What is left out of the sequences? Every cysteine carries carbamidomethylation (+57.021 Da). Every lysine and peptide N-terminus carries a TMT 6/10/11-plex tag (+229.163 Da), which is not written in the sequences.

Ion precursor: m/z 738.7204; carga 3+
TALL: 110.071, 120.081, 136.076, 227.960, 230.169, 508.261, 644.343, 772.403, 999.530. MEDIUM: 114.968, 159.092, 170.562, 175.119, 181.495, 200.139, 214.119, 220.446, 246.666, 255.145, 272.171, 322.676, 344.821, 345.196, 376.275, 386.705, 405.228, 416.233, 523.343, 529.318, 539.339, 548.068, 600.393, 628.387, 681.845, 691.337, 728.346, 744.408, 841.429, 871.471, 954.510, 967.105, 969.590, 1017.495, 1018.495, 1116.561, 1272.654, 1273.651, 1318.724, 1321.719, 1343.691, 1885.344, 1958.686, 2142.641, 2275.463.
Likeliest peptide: GEIDQVAGVVNMSWVQPR [0.99]
Cleavages seen: 12 of 17 | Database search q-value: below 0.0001 | Precursor neutral mass: 2213.139 Da | Stretches of unproven order: G1-E2, N11-M12, S13-Q16
Peak labels: 159.09 W immonium, 175.12 y1, 230.17 whole tag, 255.15 y2-NH3, 272.17 y2, 386.71 y6²⁺, 416.23 b2, 529.32 b3, 644.34 b4, 744.41 a5, 772.40 b5, 871.47 b6, 999.53 b8, 1017.50 y8, 1018.50 y8 iso1, 1116.56 y9, 1272.65 y11, 1273.65 y11 iso1, 1343.69 y12

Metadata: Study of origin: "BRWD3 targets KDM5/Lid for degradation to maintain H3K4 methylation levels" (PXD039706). The sample was prepared from Drosophila melanogaster. Experimental condition: material: embryos; time: 18-24 h after egg laying; extract: anti-HA immunoprecipitation; mixed conditions: BRWD3-HA IP and Oregon-R control IP, 3 replicates each. Proteolysis was carried out with trypsin. The instrument was Orbitrap Fusion, and the fragmentation method was HCD.